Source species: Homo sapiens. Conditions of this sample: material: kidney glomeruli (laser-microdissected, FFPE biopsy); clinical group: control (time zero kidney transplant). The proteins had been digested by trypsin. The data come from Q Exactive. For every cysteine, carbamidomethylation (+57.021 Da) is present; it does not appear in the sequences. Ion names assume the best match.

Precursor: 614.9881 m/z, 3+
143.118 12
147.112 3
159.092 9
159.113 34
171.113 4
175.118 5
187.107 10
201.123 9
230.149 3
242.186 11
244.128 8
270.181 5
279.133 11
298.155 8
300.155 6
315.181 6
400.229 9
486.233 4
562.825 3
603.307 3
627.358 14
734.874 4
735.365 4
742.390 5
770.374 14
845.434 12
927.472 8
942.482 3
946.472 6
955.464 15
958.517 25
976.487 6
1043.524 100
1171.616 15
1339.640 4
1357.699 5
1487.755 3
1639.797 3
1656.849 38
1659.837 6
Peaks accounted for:
| m/z | ion |
|---|---|
| 175.118 | y1+ |
| 400.229 | y3+ |
| 627.358 | y6+ |
| 946.472 | y9+ |
| 1043.524 | y10+ |
| 1171.616 | y11+ |
| 1357.699 | y12+ |
| 1656.849 | y15+ |
| 187.107 | b2+ |
| 244.128 | b3+ |
| 734.874 | y13-H2O++ |
| 735.365 | y13-NH3++ |
| 159.113 | a2+ |
| 143.118 | internal-GL-CO |
| 171.113 | internal-GL |
| 270.181 | internal-VGL |
| 300.155 | internal-GLE |
| 315.181 | internal-WK |
| 486.233 | internal-GLEW |
| 159.092 | immonium W |
Proposed peptides:
  SVGLEWKPGFDGGLPQR: almost certain
Mods: none | Chemical formula: C84H127N23O24 | Monoisotopic mass: 1841.9424 Da | Precursor error: +0.0 ppm | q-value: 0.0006 | Protein's organism: Homo sapiens | Specificity: one end was not made by the enzyme